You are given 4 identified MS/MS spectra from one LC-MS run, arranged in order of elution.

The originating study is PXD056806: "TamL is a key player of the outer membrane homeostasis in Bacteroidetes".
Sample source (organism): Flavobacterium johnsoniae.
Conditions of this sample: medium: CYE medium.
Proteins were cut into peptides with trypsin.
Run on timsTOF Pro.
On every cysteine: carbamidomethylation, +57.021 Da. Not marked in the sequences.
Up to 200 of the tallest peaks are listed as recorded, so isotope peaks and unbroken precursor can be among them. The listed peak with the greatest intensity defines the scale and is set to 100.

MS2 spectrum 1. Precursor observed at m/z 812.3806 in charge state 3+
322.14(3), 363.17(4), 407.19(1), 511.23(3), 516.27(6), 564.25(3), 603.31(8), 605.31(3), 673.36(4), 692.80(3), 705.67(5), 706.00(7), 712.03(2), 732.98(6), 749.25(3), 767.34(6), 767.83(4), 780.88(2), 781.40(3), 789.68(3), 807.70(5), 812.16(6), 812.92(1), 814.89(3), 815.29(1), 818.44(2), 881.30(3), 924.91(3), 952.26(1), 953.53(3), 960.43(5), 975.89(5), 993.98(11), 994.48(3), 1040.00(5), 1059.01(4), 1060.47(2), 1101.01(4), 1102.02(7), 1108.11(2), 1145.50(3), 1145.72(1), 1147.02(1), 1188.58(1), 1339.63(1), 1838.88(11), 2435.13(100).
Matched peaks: 516.27 y5 | 603.31 y6 +S | 1188.58 y11 | 780.88 y14²⁺ +SER | 1838.88 y16 +YD | 1101.01 y19²⁺ +SQF | 322.14 b3 +AYS | 692.80 b11²⁺ | 960.43 b16²⁺ | 2435.13 precursor
Best match: AYSQFYDSERHFSLTSPNASK
Reliability: 0.90
Alternatives: nothing close
PTMs: none
Precursor error: +0.4 ppm
Intensity explained: 53%
Source protein: Iron complex outermembrane recepter protein (SAMN05444388_10372, A0A1M5KGD8)
Species: Flavobacterium johnsoniae

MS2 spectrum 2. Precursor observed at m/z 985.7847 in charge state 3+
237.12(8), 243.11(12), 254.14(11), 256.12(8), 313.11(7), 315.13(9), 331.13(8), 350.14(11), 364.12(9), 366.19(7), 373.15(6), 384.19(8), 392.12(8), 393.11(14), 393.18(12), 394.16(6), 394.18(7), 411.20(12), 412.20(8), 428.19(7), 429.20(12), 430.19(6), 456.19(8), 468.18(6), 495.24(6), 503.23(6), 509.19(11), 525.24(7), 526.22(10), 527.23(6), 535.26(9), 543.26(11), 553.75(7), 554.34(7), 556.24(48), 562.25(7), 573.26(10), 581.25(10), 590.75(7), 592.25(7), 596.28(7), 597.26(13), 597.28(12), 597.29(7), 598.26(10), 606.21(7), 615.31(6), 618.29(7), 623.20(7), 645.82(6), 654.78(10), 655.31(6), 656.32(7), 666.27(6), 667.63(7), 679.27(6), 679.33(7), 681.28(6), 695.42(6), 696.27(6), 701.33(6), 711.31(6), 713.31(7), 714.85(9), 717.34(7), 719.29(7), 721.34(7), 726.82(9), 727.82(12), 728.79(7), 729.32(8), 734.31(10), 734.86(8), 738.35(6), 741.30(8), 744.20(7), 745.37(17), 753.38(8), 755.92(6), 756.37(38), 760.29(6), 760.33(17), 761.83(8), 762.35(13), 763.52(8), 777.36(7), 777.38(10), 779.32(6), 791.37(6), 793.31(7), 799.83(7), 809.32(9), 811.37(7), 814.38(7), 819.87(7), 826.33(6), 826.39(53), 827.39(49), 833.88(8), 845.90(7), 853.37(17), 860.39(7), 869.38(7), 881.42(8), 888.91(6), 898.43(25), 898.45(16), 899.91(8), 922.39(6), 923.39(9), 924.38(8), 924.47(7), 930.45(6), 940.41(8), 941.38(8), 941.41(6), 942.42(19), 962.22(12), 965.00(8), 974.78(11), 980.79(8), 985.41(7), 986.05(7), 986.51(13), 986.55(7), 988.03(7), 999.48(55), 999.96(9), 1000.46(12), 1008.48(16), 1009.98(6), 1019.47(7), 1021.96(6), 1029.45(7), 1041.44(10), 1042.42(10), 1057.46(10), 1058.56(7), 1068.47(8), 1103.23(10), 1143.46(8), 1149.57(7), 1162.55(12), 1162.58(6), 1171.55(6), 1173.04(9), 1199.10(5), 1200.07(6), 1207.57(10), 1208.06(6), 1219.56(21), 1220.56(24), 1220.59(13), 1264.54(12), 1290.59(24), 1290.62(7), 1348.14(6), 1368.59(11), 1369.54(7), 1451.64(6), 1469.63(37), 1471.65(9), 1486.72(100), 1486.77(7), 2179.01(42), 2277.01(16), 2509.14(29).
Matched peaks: 393.18 y3 +MDK | 556.24 y4 +Y | 655.31 y5 +V | 756.37 y6 +T | 898.43 y8 +AA | 999.48 y9 +T | 1162.55 y10 +Y | 1219.56 y11 +G | 1290.59 y12 +A | 1486.72 y14 +PV | 1008.48 y19²⁺ | 2179.01 y20 +Y | 1171.55 y21²⁺ +Y | 243.11 b3 +GNA | 543.26 b6 +SVN | 777.36 b8 +AY | 940.41 b9 +Y | 1068.47 b10 +Q | 1368.59 b13 +ADN | 1469.63 b14 +T | 738.35 y6-H2O | 881.42 y8-NH3 | 573.26 y10-NH3²⁺ | 734.86 y14-H2O²⁺ | 899.91 y17-H2O²⁺ | 999.96 y19-NH3²⁺ | 2509.14 y23-H2O | 1348.14 y25-H2O²⁺ | 313.11 b4-NH3 | 411.20 b5-H2O | 525.24 b6-H2O | 526.22 b6-NH3 | 596.28 b7-H2O | 597.26 b7-NH3 | 760.33 b8-NH3 | 922.39 b9-H2O | 923.39 b9-NH3 | 1451.64 b14-H2O | 315.13 int. QAD | 394.18 int. VYM | 598.26 b7-NH3 13C | 941.41 b9 13C | 1000.46 y19-NH3²⁺ 13C | 1220.56 y11 13C
Best match: GNASVNAYYQADNTPVAGYTAATVYMDK
Reliability: 0.99
Alternatives: nothing close
PTMs: none
Precursor error: -2.4 ppm
Intensity explained: 40%
Source protein: TonB-dependent Receptor Plug Domain (SAMN05444388_10978, A0A1M5S0F2)
Species: Flavobacterium johnsoniae

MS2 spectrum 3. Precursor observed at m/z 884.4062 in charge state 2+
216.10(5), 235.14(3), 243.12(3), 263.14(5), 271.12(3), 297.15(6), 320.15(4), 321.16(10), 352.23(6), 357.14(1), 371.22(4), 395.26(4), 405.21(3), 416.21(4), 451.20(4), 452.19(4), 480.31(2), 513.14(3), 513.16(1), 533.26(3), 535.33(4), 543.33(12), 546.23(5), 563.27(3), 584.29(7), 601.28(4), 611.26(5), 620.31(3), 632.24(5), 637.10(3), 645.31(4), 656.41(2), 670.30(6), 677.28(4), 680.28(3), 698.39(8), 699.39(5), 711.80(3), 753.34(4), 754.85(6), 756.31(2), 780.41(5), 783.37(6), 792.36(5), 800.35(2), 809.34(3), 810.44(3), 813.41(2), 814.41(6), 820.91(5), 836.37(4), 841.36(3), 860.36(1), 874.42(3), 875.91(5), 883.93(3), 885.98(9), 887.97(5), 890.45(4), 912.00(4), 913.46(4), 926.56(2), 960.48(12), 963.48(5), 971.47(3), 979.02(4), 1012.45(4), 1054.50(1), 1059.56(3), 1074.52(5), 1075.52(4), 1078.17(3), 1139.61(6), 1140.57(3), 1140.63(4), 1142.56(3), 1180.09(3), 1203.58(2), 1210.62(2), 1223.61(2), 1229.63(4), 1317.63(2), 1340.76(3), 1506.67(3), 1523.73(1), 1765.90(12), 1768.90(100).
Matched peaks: 535.33 y4 | 698.39 y5 +Y | 813.41 y6 +D | 960.48 y7 +F | 1074.52 y8 +N | 1203.58 y9 +E | 1317.63 y10 +N | 753.34 y12²⁺ +GM | 263.14 b2 +VY | 451.20 b4 +GM | 371.22 y3-NH3 | 1075.52 y8 13C
Best match: VYGMNENFDYFQIK
Reliability: 0.90
Alternatives: nothing close
PTMs: none
Precursor error: +0.2 ppm
Intensity explained: 12%
Source protein: Lipocalin-like domain-containing protein (SAMN05444388_102556, A0A1M5JIU9)
Species: Flavobacterium johnsoniae

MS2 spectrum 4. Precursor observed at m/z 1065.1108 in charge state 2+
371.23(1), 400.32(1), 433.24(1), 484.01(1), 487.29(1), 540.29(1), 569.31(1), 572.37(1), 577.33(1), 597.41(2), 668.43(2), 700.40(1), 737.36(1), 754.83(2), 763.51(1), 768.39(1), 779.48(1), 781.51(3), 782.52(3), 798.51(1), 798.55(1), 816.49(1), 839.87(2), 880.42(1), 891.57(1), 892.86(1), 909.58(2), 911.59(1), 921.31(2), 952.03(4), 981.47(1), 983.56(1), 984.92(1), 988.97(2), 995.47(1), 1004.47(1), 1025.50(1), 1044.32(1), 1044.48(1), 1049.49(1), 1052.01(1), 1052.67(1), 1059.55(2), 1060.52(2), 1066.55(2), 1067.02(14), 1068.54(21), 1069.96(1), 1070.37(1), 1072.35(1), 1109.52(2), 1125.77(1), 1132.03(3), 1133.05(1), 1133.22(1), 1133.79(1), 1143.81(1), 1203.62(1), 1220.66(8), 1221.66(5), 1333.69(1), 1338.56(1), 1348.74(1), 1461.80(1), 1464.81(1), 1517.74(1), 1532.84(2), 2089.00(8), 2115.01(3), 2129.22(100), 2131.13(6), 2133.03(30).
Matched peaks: 433.24 y4 | 768.39 y7 +FST | 1220.66 y11 | 1348.74 y12 +Q | 1461.80 y13 +I | 1532.84 y14 +A | 952.03 y17²⁺ +EKL | 597.41 b5 | 668.43 b6 +A | 781.51 b7 +I | 909.58 b8 +Q | 1203.62 y11-NH3 | 763.51 b7-H2O | 891.57 b8-H2O | 983.56 b18-NH3²⁺ | 2129.22 precursor | 782.52 b7 13C | 1221.66 y11 13C
Best match: IIEKLAIQPELLFSTQGTK
Reliability: 0.90
Alternatives: nothing close
PTMs: none
Precursor error: -3.4 ppm
Intensity explained: 50%
Source protein: Outer membrane protein beta-barrel domain-containing protein (Fjoh_0125, A5FNR0)
Species: Flavobacterium johnsoniae